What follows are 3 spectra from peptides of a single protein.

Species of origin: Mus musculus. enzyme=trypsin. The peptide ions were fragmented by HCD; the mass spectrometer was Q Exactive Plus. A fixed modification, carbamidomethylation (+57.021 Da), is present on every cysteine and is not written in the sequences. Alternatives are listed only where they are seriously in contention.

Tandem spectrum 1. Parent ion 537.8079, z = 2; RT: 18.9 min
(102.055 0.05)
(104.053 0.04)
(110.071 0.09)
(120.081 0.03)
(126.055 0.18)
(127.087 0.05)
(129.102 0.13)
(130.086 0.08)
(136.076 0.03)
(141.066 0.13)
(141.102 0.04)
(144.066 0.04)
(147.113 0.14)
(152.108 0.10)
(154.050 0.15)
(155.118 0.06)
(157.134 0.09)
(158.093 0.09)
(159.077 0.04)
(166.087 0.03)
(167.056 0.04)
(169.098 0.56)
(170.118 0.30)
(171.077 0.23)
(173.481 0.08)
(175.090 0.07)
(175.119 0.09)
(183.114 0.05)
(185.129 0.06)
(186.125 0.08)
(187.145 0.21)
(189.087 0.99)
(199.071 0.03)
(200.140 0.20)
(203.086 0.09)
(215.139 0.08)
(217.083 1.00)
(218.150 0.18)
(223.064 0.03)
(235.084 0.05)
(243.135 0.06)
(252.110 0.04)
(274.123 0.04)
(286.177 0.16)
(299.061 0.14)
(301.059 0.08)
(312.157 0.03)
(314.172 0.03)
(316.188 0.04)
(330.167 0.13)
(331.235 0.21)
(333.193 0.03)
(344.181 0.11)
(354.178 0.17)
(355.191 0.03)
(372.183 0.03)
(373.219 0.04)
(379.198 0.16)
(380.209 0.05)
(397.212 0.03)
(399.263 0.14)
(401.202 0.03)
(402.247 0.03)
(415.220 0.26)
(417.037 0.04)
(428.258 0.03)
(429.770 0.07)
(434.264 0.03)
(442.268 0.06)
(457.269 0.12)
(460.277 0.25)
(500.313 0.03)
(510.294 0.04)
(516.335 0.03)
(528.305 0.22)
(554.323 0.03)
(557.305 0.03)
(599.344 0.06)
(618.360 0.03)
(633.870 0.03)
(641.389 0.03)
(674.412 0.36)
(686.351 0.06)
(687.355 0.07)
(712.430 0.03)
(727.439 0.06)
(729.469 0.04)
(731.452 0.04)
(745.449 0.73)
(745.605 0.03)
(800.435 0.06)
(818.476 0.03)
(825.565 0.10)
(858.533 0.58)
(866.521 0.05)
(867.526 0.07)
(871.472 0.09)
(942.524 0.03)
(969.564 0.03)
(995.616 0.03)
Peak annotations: 147.113 y1; 218.150 y2; 331.235 y3; 460.277 y4; 674.412 y5; 745.449 y6; 858.533 y7; 429.770 y7^2; 217.083 b2; 330.167 b3; 401.202 b4; 129.102 y1-H2O; 130.086 y1-NH3; 200.140 y2-H2O; 442.268 y4-H2O; 727.439 y6-H2O; 969.564 y8-H2O; 199.071 b2-H2O; 312.157 b3-H2O; 189.087 a2; 157.134 int(LA-CO); 185.129 int(LA); 215.139 int(EL-CO); 243.135 int(EL); 286.177 int(AK[hydroxyisobutyryl]); 314.172 int(ELA); 316.188 int(K[hydroxyisobutyryl]E-CO); 344.181 int(K[hydroxyisobutyryl]E); 397.212 int(AK[hydroxyisobutyryl]E-H2O); 399.263 int(LAK[hydroxyisobutyryl]); 415.220 int(AK[hydroxyisobutyryl]E); 457.269 int(K[hydroxyisobutyryl]EL); 528.305 int(ELAK[hydroxyisobutyryl]); 102.055 immonium E
Proposed peptides: {"SELAK[hydroxyisobutyryl]ELAK": 0.90}

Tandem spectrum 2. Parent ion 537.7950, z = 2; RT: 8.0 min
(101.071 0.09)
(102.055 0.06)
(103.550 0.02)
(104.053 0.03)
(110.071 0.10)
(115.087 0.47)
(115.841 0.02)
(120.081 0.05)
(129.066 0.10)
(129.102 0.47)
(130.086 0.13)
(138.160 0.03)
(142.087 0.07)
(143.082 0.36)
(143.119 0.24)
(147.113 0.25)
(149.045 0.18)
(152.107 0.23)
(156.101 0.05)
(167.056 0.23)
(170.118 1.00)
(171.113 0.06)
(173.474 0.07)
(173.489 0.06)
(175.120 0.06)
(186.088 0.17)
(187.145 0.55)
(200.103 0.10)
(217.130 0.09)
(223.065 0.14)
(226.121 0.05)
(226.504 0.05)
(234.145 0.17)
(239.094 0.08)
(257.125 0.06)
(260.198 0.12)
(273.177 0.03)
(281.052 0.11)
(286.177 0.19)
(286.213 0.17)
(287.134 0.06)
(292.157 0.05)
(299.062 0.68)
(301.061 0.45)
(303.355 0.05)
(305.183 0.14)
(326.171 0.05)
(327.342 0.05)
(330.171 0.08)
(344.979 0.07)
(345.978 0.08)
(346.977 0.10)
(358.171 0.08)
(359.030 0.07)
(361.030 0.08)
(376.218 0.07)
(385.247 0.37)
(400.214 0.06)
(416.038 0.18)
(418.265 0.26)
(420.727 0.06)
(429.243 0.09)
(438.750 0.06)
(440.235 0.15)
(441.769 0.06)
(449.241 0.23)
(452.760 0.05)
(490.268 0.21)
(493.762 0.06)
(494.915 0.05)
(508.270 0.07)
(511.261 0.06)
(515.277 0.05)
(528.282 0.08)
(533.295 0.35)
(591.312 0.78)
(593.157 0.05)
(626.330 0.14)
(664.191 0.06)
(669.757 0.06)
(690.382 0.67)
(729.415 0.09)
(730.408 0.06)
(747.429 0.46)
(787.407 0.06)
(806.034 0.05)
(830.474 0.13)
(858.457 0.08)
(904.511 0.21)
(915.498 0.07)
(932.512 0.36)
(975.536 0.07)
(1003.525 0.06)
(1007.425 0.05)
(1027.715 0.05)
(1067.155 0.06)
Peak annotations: 147.113 y1; 260.198 y2; 418.265 y4; 533.295 y5; 747.429 y6; 932.512 y8; 143.082 b2; 200.103 b3; 129.102 y1-H2O; 130.086 y1-NH3; 515.277 y5-H2O; 729.415 y6-H2O; 730.408 y6-NH3; 858.457 y7-NH3; 429.243 y7-H2O^2; 493.762 y9-NH3^2; 115.087 a2; 257.125 int(AGQ); 101.071 immonium Q
Proposed peptides: {"AAGQK[hydroxyisobutyryl]DGTLK": 0.90}

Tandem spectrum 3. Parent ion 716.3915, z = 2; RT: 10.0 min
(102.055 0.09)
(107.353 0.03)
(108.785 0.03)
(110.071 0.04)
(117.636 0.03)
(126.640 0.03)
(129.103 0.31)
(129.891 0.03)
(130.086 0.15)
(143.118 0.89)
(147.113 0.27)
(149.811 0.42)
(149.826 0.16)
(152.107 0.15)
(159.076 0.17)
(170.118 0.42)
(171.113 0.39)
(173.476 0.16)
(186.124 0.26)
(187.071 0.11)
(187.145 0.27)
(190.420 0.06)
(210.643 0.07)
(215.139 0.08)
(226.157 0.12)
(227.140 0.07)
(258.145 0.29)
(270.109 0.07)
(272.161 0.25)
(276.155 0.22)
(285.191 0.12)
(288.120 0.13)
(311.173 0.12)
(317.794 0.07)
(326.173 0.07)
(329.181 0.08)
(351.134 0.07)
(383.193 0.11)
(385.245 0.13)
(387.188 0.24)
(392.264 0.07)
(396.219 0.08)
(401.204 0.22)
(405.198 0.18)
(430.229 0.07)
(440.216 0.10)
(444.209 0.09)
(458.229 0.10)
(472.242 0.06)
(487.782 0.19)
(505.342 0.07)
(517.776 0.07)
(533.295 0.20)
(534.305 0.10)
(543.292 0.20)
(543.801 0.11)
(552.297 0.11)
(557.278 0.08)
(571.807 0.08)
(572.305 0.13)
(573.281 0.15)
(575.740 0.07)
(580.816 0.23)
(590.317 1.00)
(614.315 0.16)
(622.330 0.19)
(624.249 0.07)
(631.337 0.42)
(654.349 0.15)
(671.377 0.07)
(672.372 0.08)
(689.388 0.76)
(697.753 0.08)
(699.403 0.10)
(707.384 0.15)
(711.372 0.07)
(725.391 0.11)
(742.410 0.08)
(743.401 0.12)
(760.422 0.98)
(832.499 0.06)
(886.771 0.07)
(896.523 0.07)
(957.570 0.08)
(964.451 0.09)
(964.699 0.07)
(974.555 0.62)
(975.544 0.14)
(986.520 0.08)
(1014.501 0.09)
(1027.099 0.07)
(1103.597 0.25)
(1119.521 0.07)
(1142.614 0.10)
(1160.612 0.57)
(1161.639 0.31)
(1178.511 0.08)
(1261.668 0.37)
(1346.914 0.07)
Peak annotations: 147.113 y1; 276.155 y2; 405.198 y3; 533.295 y4; 590.317 y5; 689.388 y6; 760.422 y7; 974.555 y8; 487.782 y8^2; 1103.597 y9; 552.297 y9^2; 1160.612 y10; 580.816 y10^2; 1261.668 y11; 631.337 y11^2; 171.113 b2; 272.161 b3; 329.181 b4; 458.229 b5; 743.401 b7; 129.103 y1-H2O; 130.086 y1-NH3; 258.145 y2-H2O; 387.188 y3-H2O; 572.305 y5-H2O; 573.281 y5-NH3; 671.377 y6-H2O; 742.410 y7-H2O; 543.292 y9-H2O^2; 1142.614 y10-H2O; 571.807 y10-H2O^2; 622.330 y11-H2O^2; 311.173 b4-H2O; 440.216 b5-H2O; 654.349 b6-H2O; 725.391 b7-H2O; 143.118 a2; 430.229 a5; 707.384 precursor-H2O^2; 159.076 int(TG); 186.124 int(GK); 187.071 int(GE); 187.145 int(LT-CO); 215.139 int(LT); 270.109 int(TGE-H2O); 285.191 int(VGK); 288.120 int(TGE); 383.193 int(GEK[hydroxyisobutyryl]-H2O); 385.245 int(K[hydroxyisobutyryl]AV); 401.204 int(GEK[hydroxyisobutyryl]); 444.209 int(GKEE); 472.242 int(GEK[hydroxyisobutyryl]A); 102.055 immonium E
Proposed peptides: {"GLTGEK[hydroxyisobutyryl]AVGKEEK": 0.90}

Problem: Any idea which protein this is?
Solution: Microtubule-associated protein 1A (Map1a, Q9QYR6).